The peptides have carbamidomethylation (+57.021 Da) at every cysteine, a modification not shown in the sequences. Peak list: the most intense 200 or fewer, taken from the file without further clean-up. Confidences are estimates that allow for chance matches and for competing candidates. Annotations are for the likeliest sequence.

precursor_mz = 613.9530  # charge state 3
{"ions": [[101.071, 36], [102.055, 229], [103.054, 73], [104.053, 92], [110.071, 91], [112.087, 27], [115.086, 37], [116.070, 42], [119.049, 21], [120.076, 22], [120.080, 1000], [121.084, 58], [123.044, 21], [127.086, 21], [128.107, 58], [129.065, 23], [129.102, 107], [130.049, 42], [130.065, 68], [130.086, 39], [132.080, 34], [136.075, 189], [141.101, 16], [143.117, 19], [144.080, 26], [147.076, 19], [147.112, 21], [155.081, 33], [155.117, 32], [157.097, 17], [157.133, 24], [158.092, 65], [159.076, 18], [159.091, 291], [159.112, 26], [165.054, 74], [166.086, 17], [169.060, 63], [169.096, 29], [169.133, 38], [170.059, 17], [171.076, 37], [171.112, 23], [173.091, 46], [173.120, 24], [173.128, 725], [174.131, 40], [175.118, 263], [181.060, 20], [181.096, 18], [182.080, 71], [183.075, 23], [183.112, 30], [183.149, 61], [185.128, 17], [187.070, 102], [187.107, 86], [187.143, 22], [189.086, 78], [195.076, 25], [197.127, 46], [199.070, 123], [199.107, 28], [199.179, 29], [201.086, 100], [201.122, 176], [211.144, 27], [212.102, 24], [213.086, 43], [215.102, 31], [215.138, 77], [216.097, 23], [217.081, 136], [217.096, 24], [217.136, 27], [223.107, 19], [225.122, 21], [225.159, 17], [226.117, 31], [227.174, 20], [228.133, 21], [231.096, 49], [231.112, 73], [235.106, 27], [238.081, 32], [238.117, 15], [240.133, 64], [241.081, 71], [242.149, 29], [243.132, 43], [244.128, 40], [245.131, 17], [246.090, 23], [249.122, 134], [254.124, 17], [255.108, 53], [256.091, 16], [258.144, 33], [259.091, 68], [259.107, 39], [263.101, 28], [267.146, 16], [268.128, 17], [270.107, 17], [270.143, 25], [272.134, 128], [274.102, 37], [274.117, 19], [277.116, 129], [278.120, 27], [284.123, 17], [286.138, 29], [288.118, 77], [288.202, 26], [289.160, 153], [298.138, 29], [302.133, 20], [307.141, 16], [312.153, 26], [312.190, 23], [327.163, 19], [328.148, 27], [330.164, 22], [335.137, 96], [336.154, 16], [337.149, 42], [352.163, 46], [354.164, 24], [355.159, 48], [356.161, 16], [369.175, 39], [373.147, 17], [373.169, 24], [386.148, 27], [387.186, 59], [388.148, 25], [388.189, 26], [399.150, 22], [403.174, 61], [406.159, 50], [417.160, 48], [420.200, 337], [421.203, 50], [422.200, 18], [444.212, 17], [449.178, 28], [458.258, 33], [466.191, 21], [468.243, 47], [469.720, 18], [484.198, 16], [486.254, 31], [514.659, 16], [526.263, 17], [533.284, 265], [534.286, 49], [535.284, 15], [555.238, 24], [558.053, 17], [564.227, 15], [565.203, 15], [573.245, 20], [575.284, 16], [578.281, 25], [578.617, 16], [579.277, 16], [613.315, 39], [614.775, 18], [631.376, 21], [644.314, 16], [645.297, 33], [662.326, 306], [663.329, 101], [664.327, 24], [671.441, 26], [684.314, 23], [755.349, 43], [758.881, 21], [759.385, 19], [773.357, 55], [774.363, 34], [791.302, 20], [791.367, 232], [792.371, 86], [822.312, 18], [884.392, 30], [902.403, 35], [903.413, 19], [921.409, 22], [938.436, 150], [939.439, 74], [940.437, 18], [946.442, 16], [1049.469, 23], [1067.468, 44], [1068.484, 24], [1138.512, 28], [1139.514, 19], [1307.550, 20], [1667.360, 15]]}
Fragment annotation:
- y1+ +R, 175.118
- y2+ +N, 289.160
- y3+ +M, 420.200
- y4+ +I, 533.284
- y4++, 267.146
- y5+ +E, 662.326
- y6+ +E, 791.367
- y7+ +F, 938.436
- y7++, 469.720
- y8+ +E, 1067.468
- y9+ +A, 1138.512
- b2+ +SI, 201.122
- b3+ +E, 330.164
- b4+ +G, 387.186
- b5+ +V, 486.254
- b8+ +SEA, 773.357
- b9+ +E, 902.403
- b10+ +F, 1049.469
- b12+ +EE, 1307.550
- y1-NH3+, 158.092
- y2-NH3+, 272.134
- y3-NH3+, 403.174
- y5-H2O+, 644.314
- y5-NH3+, 645.297
- y7-NH3+, 921.409
- b2-H2O+, 183.112
- b3-H2O+, 312.153
- b4-H2O+, 369.175
- b5-H2O+, 468.243
- b7-H2O+, 684.314
- b8-H2O+, 755.349
- b9-H2O+, 884.392
- a2+, 173.128
- a5+, 458.258
- internal GV-CO, 129.102
- internal GV, 157.097
- internal EG-CO, 159.076
- internal VS-CO, 159.112
- internal EG-H2O, 169.060
- internal VS-H2O, 169.096
- internal EA-CO, 173.091
- internal EA-H2O, 183.075
- internal EG, 187.070
- internal VS, 187.107
- internal SE-CO, 189.086
- internal SE-H2O, 199.070
- internal EA, 201.086
- internal IE-CO, 215.138
- internal SE, 217.081
- internal IM-CO, 217.136
- internal IE-H2O, 225.122
- internal GVS-H2O, 226.117
- internal EE-CO, 231.096
- internal EE-H2O, 241.081
- internal IE, 243.132
- internal GVS, 244.128
- internal IM, 245.131
- internal MN, 246.090
- internal EF-CO, 249.122
- internal EE, 259.091
- internal EF-H2O, 259.107
- internal EGV-H2O, 268.128
- internal SEA-H2O, 270.107
- internal EF, 277.116
- internal EGV, 286.138
- internal SEA, 288.118
- internal EGVS, 373.169
- internal EFE-H2O, 388.148
- internal EFE, 406.159
- internal SEAE, 417.160
- immonium E, 102.055
- immonium M, 104.053
- immonium R-NH3, 112.087
- immonium F, 120.080
- immonium F isotope, 121.084
- a2+ isotope, 174.131
- internal EF isotope, 278.120
- b4+ isotope, 388.189
- y3+ isotope, 421.203
- y4+ isotope, 534.286
- y5+ isotope, 663.329
- y5+ 2nd isotope, 664.327
- b8+ isotope, 774.363
- y6+ isotope, 792.371
- b9+ isotope, 903.413
- y7+ isotope, 939.439
- y7+ 2nd isotope, 940.437
- y9+ isotope, 1139.514
Best candidate: SIEGVSEAEFEEIMNR (0.98)
PTMs: none; Formula: C77H122N20O30S; Calculated mass: 1838.8356 Da; Precursor error: +0.8 ppm; Order not shown by the fragments: S1-I2, S6-E7

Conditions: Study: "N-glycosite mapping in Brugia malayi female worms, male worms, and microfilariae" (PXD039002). Species sampled: Brugia malayi. Conditions of this sample: material: microfilariae; time: microfilariae; treatment: PNGase F deglycosylation in 18O water; extract: total tryptic peptides (no enrichment). Cleavage enzyme: trypsin. Instrument: Q Exactive (fragmentation by HCD).